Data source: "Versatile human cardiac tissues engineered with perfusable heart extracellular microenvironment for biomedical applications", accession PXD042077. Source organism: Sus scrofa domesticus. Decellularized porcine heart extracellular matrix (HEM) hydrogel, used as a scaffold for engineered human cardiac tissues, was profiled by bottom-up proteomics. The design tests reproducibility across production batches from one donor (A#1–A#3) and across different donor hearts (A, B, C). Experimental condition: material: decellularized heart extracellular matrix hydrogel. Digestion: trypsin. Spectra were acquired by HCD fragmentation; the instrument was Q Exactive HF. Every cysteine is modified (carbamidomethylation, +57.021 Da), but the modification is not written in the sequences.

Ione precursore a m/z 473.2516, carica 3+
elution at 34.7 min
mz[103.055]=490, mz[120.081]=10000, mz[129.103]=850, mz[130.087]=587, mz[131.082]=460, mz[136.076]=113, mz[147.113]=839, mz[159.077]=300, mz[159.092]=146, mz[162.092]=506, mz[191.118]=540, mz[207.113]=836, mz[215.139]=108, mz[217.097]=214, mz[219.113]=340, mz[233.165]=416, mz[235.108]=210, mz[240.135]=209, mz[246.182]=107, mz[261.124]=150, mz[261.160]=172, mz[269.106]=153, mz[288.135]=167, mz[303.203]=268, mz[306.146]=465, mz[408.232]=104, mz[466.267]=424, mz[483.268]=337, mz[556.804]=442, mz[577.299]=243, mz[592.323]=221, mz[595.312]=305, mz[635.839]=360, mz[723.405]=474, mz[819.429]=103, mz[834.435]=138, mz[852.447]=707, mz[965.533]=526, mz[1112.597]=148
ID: FSAFLEKEYGVK [99%]
Mods: none
Chemical formula: C68H100N14O19
Calculated monoisotopic mass: 1416.7289 Da
Error: +2.9 ppm
Bond coverage: 11 of 11
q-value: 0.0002
Residues the ladder does not order: none
Peak labels: 120.08 is imm(F), 129.10 is y1-H2O, 147.11 is y1, 207.11 is a2, 852.45 is y7, 130.09 is y1-NH3, 191.12 is internal AF-CO, 965.53 is y8, 723.41 is y6, 306.15 is b3, 131.08 is internal SA-CO, 556.80 is y9++, 466.27 is y4, 233.17 is internal FL-CO, 635.84 is y11++, 219.11 is internal AF, 483.27 is y8++, 595.31 is y5, 159.08 is internal SA, 303.20 is y3, 577.30 is y5-H2O, 592.32 is y10++, 217.10 is b2-H2O, 235.11 is b2, 261.16 is internal FL, 288.14 is b3-H2O, 1112.60 is y9, 834.44 is y7-H2O, 136.08 is imm(Y), 246.18 is y2